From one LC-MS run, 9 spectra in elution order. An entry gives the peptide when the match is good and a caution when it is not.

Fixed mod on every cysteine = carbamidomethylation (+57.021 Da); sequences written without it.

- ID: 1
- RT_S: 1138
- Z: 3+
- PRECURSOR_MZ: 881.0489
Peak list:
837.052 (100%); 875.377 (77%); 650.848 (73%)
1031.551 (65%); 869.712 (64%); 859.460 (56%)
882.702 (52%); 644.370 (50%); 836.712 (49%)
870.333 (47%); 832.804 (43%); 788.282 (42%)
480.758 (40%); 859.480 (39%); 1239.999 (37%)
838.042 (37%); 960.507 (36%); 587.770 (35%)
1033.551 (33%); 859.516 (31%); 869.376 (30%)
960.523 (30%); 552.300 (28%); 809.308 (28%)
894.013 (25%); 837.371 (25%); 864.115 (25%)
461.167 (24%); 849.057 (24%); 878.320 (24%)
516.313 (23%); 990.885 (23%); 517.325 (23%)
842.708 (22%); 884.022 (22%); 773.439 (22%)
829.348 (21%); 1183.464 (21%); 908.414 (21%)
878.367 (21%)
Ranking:
1. M[+15.9949]AEESSSSSSSSS[+79.9663]PTAATSQQQQLK as its M+1 isotope | 15%
2. M[+15.9949]AEES[+79.9663]SSSSSSSSPTAATSQQQQLK as its M+1 isotope | 10%
3. M[+15.9949]AEESSSSSSS[+79.9663]SSPTAATSQQQQLK as its M+1 isotope | 10%
4. M[+15.9949]AEESSSSS[+79.9663]SSSSPTAATSQQQQLK as its M+1 isotope | 10%
5. anything else | 55%
Peak labels for the leading candidate:
480.758 y8^2
516.313 y4
644.370 y5
650.848 y12^2
859.460 y7
908.414 y17^2
960.507 y8
1031.551 y9

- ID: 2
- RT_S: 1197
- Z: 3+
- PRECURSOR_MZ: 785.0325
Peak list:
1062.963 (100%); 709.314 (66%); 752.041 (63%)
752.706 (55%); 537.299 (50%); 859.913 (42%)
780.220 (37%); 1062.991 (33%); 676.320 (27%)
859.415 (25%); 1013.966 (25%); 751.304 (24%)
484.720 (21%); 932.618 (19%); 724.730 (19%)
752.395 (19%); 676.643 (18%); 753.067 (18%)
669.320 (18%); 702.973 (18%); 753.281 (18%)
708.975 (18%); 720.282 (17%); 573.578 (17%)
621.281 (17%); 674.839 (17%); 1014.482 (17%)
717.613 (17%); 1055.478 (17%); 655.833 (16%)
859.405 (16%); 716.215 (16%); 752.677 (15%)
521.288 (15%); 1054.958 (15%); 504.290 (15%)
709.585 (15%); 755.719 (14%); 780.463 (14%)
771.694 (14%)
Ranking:
1. VKPET[+79.9663]PPRQSHSGSIS[+79.9663]PYPK as its M+1 isotope | 35%
2. VKPET[+79.9663]PPRQSHS[+79.9663]GSISPYPK as its M+1 isotope | 10%
3. VKPET[+79.9663]PPRQSHSGS[+79.9663]ISPYPK as its M+1 isotope | 10%
4. anything else | 45%
Peak labels for the leading candidate:
504.290 y4
537.299 b5-98
669.320 b11^2
708.975 y18^3
709.314 y18^3 M+1
752.041 precursor-98^3
859.405 y15^2
859.913 y15^2 M+1
1013.966 y18-98^2
1054.958 b18^2
1062.963 y18^2

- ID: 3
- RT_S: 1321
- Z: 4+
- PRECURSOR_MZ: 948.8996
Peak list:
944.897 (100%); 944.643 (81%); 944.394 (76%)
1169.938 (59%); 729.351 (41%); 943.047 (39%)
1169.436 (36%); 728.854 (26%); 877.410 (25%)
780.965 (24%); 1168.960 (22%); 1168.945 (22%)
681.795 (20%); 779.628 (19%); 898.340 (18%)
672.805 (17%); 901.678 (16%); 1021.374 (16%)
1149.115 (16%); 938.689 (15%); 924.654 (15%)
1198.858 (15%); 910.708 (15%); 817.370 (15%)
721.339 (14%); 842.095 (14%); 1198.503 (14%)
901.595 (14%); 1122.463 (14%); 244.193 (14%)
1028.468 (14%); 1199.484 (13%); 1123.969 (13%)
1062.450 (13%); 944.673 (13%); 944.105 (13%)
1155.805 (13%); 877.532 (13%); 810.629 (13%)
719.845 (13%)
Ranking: unknown

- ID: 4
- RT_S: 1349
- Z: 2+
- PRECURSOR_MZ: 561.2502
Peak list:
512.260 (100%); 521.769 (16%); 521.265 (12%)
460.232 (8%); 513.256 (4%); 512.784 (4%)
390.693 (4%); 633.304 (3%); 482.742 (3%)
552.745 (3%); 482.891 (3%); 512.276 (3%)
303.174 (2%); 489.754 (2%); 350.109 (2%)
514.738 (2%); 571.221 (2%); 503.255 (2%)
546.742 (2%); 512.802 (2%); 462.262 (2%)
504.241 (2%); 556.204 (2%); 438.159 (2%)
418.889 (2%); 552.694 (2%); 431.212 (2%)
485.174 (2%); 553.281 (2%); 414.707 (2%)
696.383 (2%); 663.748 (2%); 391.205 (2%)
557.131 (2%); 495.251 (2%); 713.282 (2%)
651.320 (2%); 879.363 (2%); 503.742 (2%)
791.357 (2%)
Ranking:
1. SRFS[+79.9663]GGFGAR | 35%
2. S[+79.9663]RFSGGFGAR | 10%
3. anything else | 55%
Peak labels for the leading candidate:
303.174 y3
390.693 y8-98^2
391.205 b3
460.232 b4-98
512.260 precursor-98^2
552.745 precursor-17^2
633.304 y7-98
713.282 y7-18

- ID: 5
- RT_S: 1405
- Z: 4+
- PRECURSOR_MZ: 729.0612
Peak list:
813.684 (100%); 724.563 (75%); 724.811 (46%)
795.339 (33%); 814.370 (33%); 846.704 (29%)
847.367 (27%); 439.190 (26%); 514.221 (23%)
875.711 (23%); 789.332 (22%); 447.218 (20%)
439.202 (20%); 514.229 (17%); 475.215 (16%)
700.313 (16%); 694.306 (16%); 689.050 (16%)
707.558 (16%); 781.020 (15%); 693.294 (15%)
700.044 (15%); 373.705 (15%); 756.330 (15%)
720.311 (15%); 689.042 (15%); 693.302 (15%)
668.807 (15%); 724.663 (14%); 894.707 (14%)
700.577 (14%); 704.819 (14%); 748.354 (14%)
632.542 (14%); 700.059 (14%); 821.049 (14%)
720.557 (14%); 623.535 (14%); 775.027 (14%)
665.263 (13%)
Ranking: unknown

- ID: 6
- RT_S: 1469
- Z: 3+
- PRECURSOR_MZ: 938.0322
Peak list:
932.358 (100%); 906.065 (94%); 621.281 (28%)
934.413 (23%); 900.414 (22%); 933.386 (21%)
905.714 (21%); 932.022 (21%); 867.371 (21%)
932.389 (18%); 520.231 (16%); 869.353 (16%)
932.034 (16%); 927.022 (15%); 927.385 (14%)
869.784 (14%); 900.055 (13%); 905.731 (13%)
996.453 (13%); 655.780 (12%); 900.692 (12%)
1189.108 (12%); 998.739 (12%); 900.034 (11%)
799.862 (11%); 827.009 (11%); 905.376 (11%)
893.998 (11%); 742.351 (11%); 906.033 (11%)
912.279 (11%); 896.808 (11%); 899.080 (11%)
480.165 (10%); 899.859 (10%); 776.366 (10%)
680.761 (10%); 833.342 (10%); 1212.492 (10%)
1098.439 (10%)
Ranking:
1. EEGEM[+15.9949]VEQGEEEAGEEEEEEQDQK | 55%
2. anything else | 45%
Peak labels:
905.376 y7
932.022 precursor-18^3
932.358 precursor-17^3

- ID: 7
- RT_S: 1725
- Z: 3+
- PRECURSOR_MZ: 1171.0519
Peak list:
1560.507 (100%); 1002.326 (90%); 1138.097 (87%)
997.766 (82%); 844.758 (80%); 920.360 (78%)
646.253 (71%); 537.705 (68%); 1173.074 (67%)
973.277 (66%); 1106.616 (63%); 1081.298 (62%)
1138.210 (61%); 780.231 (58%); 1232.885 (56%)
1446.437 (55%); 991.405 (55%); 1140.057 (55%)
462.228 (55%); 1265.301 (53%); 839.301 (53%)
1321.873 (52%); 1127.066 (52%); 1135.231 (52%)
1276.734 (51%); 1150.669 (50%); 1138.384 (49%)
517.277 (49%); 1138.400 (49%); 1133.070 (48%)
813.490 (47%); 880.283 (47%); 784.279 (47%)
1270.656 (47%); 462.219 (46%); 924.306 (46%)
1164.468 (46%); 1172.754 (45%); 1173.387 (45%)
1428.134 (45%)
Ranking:
1. LDNEDGFEEEEEEEEEMT[+79.9663]DES[+79.9663]EEDGEEK as its M+1 isotope | 45%
2. LDN[+0.9840]EDGFEEEEEEEEEMT[+79.9663]DES[+79.9663]EEDGEEK | 10%
3. anything else | 45%
Peak labels for the leading candidate:
462.219 y4
920.360 b8
924.306 y15-98^2
973.277 y15^2
1002.326 y8

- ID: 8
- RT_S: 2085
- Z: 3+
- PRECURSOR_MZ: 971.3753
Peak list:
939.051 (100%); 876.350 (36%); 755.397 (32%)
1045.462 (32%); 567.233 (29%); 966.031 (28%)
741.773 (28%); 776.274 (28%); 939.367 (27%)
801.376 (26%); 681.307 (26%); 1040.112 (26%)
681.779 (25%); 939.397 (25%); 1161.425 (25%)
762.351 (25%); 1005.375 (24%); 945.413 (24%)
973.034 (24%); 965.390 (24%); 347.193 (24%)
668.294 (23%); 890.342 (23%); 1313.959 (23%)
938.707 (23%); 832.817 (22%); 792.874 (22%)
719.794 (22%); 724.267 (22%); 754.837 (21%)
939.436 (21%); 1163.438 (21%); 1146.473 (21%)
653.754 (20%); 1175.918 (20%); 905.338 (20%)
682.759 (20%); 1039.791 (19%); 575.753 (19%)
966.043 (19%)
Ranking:
1. GATDSKDDDDIDLFGSDDEEES[+79.9663]EEAK | 15%
2. GATDSKDDDDIDLFGS[+79.9663]DDEEESEEAK | 15%
3. anything else | 70%
Peak labels for the leading candidate:
347.193 y3
567.233 b11^2
653.754 y12-98^2
754.837 b14^2
776.274 y13^2
832.817 y14^2
890.342 y15^2
905.338 b9
938.707 precursor-98^3

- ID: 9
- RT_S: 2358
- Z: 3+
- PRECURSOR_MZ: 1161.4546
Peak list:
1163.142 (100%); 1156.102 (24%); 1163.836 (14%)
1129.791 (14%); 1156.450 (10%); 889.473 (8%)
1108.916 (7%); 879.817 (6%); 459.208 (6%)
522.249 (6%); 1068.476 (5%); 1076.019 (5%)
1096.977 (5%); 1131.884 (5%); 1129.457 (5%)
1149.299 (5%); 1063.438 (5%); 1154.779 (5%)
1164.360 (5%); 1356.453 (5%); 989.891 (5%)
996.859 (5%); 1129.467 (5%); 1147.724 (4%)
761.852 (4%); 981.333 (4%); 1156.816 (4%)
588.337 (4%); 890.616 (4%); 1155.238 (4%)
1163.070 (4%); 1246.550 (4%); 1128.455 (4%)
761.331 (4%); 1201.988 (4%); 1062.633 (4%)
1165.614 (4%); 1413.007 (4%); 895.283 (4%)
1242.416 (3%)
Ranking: none found

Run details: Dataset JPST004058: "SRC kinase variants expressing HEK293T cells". Sample origin: Homo sapiens. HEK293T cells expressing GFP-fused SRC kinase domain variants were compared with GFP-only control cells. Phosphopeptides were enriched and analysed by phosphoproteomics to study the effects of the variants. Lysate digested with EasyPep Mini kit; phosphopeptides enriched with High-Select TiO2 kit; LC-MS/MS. Sample conditions: strain: HEK293T; material: cell lysate; extract: TiO2 phosphopeptide enrichment; genotype: GFP only (control). Protein digestion was performed with trypsin.